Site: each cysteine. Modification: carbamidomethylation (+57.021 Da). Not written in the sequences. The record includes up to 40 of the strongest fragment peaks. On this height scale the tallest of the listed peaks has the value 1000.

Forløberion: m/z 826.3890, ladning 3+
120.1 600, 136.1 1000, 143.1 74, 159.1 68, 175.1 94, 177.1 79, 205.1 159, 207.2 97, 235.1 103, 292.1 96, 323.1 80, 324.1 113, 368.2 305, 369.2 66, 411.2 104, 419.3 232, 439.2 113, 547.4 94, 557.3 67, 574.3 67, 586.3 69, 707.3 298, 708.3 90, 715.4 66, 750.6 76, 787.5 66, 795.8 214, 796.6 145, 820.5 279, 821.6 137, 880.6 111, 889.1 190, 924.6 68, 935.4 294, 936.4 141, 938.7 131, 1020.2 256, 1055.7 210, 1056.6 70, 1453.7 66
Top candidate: FGYAYVWHYQNIDICQPFR
Confidence: very strong, 99%
Error: +1.2 ppm | Share of listed intensity explained: 75% | Backbone bonds with an ion: 13 of 18 | From protein: S1/P1 nuclease (N4G62_17360, A0ABU5LV39) | Residues the ladder does not order: F1-G2, Y9-N11, D13-I14, P17-F18
Fragment annotation: 120.1 is Imm-F, 136.1 is Imm-Y, 159.1 is Imm-W, 175.1 is y1, 177.1 is a2, 205.1 is b2, 368.2 is b3, 369.2 is b3 isotope, 411.2 is a4 or y6 2+, 419.3 is y3, 439.2 is b4, 547.4 is y4, 574.3 is a5, 707.3 is y5, 708.3 is y5 isotope, 715.4 is b11 2+, 795.8 is y12 2+, 889.1 is y13 2+, 935.4 is y7, 936.4 is y7 isotope, 938.7 is y14 2+, 1020.2 is y15 2+, 1055.7 is y16 2+, 1453.7 is y11

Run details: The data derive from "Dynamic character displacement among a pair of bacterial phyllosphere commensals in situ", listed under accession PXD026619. The study's record names Rhizobium sp. Leaf68 and Sphingomonas sp. Leaf257. Cleavage enzyme: trypsin. How were the spectra acquired? On Orbitrap Fusion, using HCD. The fragment scans are low resolution (about ±0.5 m/z).